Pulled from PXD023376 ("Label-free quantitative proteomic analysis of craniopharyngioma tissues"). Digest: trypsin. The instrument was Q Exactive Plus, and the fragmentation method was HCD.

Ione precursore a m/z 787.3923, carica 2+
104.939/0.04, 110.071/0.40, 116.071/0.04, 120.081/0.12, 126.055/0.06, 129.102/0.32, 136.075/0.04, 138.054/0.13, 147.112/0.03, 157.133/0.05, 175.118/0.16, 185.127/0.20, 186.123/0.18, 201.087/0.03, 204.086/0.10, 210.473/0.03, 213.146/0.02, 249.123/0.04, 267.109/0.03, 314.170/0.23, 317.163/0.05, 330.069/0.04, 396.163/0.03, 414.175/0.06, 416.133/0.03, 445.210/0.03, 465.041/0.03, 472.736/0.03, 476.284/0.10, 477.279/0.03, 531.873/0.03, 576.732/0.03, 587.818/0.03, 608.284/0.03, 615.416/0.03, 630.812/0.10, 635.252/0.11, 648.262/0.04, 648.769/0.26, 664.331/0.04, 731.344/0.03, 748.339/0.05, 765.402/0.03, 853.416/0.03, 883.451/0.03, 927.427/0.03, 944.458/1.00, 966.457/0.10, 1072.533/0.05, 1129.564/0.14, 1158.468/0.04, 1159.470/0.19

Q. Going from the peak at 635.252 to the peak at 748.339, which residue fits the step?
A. With a residue mass of 113.084, leucine or isoleucine (L/I) matches the gap of 113.087.

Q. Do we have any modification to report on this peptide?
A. Yes, specifically carbamidomethylation on C13.

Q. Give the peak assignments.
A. y1 = 175.12, y5 = 635.25, y6 = 748.34, y8 = 944.46, y8 2+ = 472.74, y10 = 1129.56, y11 2+ = 630.81, b2 = 185.13, b3 = 314.17, b4 = 445.21, y8-NH3 = 927.43, a2 = 157.13, GK internal = 186.12, AE internal = 201.09, MGK internal = 317.16

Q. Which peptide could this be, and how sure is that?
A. IAEMGKPVLGENC(+57.02)R, high